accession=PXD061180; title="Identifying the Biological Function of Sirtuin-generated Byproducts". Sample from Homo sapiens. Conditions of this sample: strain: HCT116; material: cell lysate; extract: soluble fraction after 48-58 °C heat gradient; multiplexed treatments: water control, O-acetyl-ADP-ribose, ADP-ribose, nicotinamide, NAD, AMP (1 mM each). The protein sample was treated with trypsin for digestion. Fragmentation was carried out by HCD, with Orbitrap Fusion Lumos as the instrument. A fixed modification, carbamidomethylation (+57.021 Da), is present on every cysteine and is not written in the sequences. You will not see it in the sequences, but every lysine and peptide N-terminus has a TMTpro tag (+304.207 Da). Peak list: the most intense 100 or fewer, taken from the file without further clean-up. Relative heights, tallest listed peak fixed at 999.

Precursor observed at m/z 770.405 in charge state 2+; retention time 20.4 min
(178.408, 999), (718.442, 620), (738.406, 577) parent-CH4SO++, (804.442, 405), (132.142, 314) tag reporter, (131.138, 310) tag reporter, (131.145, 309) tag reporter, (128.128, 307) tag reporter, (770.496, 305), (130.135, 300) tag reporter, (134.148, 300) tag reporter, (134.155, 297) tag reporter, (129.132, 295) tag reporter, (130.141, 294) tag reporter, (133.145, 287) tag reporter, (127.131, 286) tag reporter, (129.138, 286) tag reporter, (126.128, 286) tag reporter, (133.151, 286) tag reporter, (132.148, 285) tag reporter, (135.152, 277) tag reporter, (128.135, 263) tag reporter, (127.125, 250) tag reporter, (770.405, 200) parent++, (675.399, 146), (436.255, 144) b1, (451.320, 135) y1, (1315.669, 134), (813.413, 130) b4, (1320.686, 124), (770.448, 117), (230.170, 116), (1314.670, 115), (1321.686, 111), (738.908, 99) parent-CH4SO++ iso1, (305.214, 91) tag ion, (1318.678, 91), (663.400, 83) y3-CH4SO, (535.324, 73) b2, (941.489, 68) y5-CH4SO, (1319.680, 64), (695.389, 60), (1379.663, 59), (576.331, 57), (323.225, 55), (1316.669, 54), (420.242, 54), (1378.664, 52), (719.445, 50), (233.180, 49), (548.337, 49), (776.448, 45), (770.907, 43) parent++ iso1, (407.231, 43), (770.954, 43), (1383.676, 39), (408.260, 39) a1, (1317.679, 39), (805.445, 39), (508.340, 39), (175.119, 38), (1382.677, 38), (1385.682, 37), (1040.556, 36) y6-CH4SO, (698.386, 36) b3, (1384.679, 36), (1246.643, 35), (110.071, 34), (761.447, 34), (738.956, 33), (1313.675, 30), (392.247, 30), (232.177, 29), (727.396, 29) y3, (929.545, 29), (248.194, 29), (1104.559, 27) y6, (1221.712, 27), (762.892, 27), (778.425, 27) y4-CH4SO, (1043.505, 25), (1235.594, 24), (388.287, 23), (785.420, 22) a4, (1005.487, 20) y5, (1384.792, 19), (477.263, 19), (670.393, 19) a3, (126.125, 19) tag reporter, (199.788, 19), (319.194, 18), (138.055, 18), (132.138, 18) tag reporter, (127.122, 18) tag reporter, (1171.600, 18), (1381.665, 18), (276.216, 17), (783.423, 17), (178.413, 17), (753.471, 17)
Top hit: MVYDM(ox)EK
Chance of being right: 0.90
Theoretical neutral mass: 1538.7970 Da; Matched intensity: 59%; Backbone bonds with an ion: 5 of 6; Protein's organism: Homo sapiens; Order not shown by the fragments: M5-E6